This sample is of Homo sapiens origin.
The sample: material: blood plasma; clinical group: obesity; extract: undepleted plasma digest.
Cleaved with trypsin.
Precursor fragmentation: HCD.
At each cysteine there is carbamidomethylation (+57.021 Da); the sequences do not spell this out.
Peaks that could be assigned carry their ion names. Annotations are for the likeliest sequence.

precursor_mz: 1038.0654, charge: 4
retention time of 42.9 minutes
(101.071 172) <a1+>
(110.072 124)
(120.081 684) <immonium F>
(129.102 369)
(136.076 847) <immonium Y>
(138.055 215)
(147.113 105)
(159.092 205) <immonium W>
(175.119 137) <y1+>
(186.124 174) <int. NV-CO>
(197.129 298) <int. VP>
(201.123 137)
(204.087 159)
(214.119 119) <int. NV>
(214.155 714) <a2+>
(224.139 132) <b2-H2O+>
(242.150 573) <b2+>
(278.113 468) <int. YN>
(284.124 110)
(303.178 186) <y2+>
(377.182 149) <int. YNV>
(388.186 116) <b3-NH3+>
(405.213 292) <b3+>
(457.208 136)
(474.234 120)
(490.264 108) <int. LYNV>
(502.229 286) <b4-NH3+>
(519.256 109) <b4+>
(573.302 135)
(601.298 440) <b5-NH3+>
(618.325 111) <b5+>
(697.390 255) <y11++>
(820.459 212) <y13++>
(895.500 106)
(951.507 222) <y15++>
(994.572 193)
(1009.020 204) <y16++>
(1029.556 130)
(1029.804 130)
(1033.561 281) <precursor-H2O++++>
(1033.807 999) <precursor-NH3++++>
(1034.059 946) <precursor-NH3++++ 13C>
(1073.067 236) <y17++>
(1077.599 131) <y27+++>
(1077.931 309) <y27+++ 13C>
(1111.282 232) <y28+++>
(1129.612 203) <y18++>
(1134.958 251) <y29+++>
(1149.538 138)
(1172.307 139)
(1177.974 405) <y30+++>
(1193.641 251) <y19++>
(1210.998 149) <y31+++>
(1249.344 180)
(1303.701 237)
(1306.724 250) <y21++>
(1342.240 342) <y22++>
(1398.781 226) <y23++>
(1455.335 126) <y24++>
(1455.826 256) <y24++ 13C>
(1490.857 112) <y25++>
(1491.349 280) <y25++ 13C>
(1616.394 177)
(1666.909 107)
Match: QLYNVEATSYALLALLQLKDFDFVPPVVRWLNEQR
Probability: 0.99
PTMs: none
Mass error: +5.4 ppm
Share of listed intensity explained: 81%
Cleavages seen: 21 of 34
Protein match: Complement C3 (C3, P01024)
Protein's organism: Homo sapiens
Neutral mass: 4148.232 Da
Residues whose order the peaks leave open: Q1-L2, S9-Y10, F21-D22, F23-V24, P25-E33